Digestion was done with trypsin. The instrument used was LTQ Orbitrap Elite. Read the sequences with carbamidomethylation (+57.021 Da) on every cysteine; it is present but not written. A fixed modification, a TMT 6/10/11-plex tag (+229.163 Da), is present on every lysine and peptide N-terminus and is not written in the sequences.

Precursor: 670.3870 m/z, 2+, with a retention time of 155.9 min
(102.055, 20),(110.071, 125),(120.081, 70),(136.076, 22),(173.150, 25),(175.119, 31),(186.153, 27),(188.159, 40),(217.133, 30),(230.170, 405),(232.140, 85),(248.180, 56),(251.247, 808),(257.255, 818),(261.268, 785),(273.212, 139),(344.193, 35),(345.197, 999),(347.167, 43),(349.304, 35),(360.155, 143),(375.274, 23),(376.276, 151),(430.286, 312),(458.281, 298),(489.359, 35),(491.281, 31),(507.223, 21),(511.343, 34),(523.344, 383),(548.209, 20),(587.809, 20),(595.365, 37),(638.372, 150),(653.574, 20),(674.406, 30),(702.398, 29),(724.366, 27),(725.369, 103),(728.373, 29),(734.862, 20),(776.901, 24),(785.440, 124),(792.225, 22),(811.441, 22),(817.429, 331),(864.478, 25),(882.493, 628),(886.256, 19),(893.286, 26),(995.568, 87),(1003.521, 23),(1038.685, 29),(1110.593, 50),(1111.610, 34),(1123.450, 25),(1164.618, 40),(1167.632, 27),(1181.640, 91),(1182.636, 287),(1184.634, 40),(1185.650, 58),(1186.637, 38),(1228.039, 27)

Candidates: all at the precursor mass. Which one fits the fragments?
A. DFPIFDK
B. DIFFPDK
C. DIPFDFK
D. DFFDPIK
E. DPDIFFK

DIPFDFK, listed as C.

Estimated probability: 99%
Explained peaks: 376.276 y1; 523.344 y2; 638.372 y3; 785.440 y4; 882.493 y5; 995.568 y6; 345.197 b1; 458.281 b2; 702.398 b4; 817.429 b5; 864.478 y5-H2O; 430.286 a2; 674.406 a4; 360.155 int(PFD); 507.223 int(PFDF); 120.081 immonium F; 230.170 cleaved tag